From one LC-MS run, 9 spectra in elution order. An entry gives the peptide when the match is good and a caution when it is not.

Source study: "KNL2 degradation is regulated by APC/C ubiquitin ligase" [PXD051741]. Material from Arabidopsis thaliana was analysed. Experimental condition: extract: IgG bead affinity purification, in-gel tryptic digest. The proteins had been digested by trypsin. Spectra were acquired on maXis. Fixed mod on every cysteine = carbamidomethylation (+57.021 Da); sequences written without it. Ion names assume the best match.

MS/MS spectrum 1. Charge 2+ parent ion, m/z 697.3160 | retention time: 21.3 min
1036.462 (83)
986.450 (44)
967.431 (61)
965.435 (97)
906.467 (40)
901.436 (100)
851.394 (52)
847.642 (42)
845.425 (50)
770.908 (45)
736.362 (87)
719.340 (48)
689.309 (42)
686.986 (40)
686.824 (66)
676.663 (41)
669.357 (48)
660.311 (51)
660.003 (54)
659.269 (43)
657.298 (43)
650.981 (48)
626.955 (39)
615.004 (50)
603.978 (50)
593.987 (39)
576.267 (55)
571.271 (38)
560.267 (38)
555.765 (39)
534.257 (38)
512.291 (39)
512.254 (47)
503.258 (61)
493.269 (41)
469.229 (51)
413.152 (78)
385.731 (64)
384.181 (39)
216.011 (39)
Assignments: y9-CH4SO 901.436, y9 965.435, y7 736.362, y10 1036.462, y8 851.394, y7-NH3 719.340
Peptide: LDEANDNTAM(ox)VGK (0.90)
Theoretical neutral mass: 1392.6191 Da
Measured neutral mass: 1392.617 Da

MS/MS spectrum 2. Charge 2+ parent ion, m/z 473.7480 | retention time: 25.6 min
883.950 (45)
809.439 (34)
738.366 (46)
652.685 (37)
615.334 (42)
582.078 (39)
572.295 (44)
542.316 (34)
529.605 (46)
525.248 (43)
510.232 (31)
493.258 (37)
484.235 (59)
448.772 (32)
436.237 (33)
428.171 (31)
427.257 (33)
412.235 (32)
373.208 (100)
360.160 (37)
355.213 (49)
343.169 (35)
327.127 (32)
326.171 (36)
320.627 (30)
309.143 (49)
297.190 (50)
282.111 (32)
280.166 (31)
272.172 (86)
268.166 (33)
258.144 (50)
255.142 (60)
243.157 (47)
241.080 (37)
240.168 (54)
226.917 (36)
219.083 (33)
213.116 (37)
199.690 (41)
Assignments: y3 373.208, y4-H2O 484.235, y2-H2O 258.144, y5 615.334, b2 219.083, b3-CH4SO 268.166
Peptide: M(ox)ALIEPEK (0.90)
Theoretical neutral mass: 945.4841 Da
Measured neutral mass: 945.481 Da

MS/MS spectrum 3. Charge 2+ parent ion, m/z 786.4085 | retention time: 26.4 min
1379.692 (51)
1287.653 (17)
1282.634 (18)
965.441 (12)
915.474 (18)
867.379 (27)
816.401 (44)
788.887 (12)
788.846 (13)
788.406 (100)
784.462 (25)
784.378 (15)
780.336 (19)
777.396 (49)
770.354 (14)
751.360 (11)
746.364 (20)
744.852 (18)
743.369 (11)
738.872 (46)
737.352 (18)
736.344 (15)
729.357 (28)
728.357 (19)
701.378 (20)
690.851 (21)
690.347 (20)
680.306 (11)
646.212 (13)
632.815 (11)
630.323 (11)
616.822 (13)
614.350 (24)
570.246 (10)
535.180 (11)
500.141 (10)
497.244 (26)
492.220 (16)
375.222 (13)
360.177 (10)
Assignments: b13-H2O 1379.692, prec-H2O(2+) 777.396, b4 497.244, b13-NH3(2+) 690.851, b13-H2O(2+) 690.347, y12 1287.653
Peptide: QRPDAVDSSSQILR (0.60)
Measured neutral mass: 1570.802 Da

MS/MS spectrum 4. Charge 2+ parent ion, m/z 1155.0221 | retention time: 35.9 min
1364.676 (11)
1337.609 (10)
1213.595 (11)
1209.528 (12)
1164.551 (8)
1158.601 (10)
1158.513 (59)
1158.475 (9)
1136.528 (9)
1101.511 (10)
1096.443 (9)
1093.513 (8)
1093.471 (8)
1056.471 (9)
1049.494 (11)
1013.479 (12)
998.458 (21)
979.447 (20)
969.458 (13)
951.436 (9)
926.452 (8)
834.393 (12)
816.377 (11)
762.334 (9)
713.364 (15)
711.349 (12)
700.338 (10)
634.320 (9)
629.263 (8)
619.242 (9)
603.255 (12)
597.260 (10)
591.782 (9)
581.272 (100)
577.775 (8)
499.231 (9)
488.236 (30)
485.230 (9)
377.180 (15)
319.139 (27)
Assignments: y4 488.236, b11 1209.528, y9 1013.479, y11 1213.595, b10 1096.443, y8 926.452
Peptide: YSDEADTQSVISSPQNVPEDK (0.90)
Theoretical neutral mass: 2308.0343 Da
Measured neutral mass: 2308.030 Da

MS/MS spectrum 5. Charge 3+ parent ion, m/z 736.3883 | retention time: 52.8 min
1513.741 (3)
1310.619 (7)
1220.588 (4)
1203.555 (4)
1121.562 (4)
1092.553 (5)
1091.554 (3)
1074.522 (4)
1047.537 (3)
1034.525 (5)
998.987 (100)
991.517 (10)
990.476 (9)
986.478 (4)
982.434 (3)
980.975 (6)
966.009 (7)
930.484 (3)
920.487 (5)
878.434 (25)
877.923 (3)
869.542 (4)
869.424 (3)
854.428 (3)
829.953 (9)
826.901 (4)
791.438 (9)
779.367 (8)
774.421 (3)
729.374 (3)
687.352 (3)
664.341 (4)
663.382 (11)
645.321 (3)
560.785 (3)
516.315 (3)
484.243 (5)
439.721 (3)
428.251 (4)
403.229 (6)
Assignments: y15(2+) 829.953, y18(2+) 966.009, y4 428.251, y8 869.542, y19(2+) 1047.537, y17(2+) 930.484
Peptide: IYASNPEDSFTLSILKPPSK (0.90)
Theoretical neutral mass: 2206.1522 Da
Measured neutral mass: 2206.143 Da

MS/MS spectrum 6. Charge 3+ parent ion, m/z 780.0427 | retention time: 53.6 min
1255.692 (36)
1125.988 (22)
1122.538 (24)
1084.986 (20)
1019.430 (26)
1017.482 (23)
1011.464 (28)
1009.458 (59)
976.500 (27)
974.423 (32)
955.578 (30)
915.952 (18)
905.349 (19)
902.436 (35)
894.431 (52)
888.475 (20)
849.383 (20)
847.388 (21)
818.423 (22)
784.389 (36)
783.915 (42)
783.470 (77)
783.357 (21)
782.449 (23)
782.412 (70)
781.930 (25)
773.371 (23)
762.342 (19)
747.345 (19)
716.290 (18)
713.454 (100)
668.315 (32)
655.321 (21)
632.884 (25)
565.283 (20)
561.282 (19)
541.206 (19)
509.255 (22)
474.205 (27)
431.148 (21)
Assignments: y10 1009.458, y9 894.431, b5-H2O 474.205, y11 1122.538
Peptide: EAGFSPATTGPSILDGSTSSAAWK (0.60)
Measured neutral mass: 2337.106 Da

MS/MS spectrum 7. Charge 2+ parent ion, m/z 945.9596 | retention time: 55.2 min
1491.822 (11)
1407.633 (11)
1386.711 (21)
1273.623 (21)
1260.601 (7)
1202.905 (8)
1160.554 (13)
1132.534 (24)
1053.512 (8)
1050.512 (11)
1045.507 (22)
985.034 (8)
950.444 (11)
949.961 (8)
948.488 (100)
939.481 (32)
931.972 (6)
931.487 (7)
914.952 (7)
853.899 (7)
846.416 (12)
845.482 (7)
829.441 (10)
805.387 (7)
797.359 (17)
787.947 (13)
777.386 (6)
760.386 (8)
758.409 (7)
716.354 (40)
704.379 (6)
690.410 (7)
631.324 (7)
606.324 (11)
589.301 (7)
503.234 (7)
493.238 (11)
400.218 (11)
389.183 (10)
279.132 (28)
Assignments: y10 1132.534, y9 1045.507, y13(2+) 797.359, b7 846.416, y12 1407.633, b5 631.324, y14(2+) 853.899, y11 1260.601, y6 704.379
Peptide: ALIWM(ox)QSPDESLDELK (0.90)
Theoretical neutral mass: 1889.9081 Da
Measured neutral mass: 1889.905 Da

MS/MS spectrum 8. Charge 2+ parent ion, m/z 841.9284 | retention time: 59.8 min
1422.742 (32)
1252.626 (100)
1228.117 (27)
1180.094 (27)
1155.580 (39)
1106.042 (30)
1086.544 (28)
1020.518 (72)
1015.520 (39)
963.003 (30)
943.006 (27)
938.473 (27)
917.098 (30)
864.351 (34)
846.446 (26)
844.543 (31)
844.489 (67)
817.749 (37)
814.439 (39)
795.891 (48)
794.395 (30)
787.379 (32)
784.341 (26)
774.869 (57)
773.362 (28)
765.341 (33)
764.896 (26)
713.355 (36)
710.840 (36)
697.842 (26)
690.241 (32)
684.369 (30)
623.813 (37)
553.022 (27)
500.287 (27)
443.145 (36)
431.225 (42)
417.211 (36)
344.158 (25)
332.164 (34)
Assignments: y10 1252.626, b4 431.225, y9 1155.580, b3 332.164, y12 1422.742
Peptide: YPAVPSFLEYVQNR (0.90)
Theoretical neutral mass: 1681.8464 Da
Measured neutral mass: 1681.842 Da

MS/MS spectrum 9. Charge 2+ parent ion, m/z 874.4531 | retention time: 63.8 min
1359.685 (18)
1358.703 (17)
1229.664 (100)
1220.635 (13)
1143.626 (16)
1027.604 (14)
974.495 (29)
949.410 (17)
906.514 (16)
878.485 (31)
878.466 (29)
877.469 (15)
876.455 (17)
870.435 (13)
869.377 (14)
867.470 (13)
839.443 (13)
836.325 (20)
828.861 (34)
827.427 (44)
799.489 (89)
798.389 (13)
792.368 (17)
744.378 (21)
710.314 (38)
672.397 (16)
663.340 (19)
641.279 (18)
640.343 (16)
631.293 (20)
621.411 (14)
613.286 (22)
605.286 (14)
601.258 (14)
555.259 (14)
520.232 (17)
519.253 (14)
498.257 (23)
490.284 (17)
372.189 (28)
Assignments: y11 1229.664, y7 799.489, b3-H2O 372.189, y13-H2O(2+) 744.378, b7 836.325, b8 949.410, y12 1358.703, y4 490.284, b4 519.253, y9 1027.604
Peptide: ELFESDDLPLVETLK (0.90)
Theoretical neutral mass: 1746.8927 Da
Measured neutral mass: 1746.892 Da